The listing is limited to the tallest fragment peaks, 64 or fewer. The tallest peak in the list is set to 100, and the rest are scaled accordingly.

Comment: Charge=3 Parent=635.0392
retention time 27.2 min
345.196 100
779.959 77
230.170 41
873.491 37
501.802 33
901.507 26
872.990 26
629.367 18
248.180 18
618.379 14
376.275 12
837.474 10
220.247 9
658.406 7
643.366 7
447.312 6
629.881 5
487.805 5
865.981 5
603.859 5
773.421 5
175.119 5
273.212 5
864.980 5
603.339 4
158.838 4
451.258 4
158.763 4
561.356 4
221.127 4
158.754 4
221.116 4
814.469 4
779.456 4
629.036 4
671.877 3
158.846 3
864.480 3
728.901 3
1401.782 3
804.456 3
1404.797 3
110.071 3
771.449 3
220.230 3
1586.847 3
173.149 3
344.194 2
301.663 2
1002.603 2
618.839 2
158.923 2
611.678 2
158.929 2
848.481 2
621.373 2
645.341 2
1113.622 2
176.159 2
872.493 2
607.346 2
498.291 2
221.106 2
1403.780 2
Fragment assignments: 230.170 [intact tag]; 345.196 [b1+]; 376.275 [y1+]; 447.312 [y2+]; 451.258 [y6++]; 501.802 [b6++]; 561.356 [y3+]; 618.379 [y4+]; 621.373 [y7-NH3++]; 629.036 [precursor-H2O+++]; 629.367 [precursor-NH3+++]; 629.881 [y7++]; 643.366 [b8++]; 645.341 [b5+]; 671.877 [b9++]; 728.901 [b10++]; 771.449 [y11-NH3++]; 779.959 [y11++]; 804.456 [y5+]; 901.507 [y6+]; 1002.603 [b6+]
Proposed sequence: (tmt)-N(deam)GGSVK(tmt)PWGNAK(tmt), confident, 99%
PTMs: a TMT 6/10/11-plex tag on the N-terminus, deamidation on N1, a TMT 6/10/11-plex tag on K6 and a TMT 6/10/11-plex tag on K12
Formula: C77[13C]12H142N19[15N]3O23
Theoretical neutral mass: 1902.0932 Da
Precursor mass error: +1.4 ppm
Explained intensity: 62%
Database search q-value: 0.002
Taxon: Oceanidesulfovibrio marinus
Residues the ladder does not order: G2-V5

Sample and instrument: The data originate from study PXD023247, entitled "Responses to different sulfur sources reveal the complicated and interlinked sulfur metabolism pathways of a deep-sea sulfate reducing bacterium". The origin of the sample is Oceanidesulfovibrio marinus. Experimental condition: run type: fraction series; strain: CS1; material: cells. Peptides were produced with trypsin as the protease. The instrument in this experiment was Q Exactive Plus; ions were fragmented by HCD.